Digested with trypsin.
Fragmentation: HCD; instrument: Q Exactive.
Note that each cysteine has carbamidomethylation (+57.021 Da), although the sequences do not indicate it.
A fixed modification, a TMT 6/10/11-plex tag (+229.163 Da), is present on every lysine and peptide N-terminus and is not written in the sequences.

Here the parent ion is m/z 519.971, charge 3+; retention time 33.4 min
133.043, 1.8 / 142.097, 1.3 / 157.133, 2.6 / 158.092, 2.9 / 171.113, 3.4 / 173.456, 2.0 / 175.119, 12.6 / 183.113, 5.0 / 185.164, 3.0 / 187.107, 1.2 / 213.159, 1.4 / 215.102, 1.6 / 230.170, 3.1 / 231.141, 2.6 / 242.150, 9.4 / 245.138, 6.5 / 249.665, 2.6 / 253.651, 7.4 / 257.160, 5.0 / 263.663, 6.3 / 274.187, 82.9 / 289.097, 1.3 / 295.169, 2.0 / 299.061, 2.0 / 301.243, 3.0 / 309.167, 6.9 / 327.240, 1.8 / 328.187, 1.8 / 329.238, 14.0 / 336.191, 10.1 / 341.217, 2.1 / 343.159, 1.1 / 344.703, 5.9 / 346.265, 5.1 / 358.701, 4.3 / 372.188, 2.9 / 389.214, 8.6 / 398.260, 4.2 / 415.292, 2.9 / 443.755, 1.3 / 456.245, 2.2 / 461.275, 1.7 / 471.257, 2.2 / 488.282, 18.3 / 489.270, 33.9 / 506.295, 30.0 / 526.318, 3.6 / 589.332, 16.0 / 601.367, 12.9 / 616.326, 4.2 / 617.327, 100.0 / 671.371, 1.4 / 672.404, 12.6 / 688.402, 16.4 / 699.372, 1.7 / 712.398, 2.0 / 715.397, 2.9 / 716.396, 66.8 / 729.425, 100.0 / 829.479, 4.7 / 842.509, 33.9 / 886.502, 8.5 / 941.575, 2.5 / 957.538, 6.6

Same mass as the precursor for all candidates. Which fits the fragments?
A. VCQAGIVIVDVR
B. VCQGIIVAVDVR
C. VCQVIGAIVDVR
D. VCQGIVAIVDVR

Answer: C

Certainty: secure
Peak identities: 617.33 = b3+, 729.43 = y7+, 274.19 = y2+, 716.40 = b4+, 489.27 = b2+, 842.51 = y8+, 488.28 = y4+, 688.40 = a4+, 589.33 = a3+, 329.24 = b1+, 601.37 = y5+, 672.40 = y6+, 175.12 = y1+, 242.15 = IGA internal, 389.21 = y3+, 886.50 = b6+, 957.54 = b7+, 257.16 = y2-NH3+, 829.48 = b5+, 526.32 = y10-H2O++, 171.11 = IG internal, 230.17 = whole tag, 185.16 = VI-CO internal, 301.24 = a1+, 158.09 = y1-NH3+, 372.19 = y3-NH3+, 941.58 = y9+, 471.26 = b2-H2O+, 341.22 = QVI internal, 712.40 = y7-NH3+, 133.04 = imm. C(cam), 328.19 = IVD internal, 699.37 = b4-NH3+, 461.28 = a2+, 215.10 = VD internal, 213.16 = VI internal, 289.10 = CQ internal, 187.11 = VD-CO internal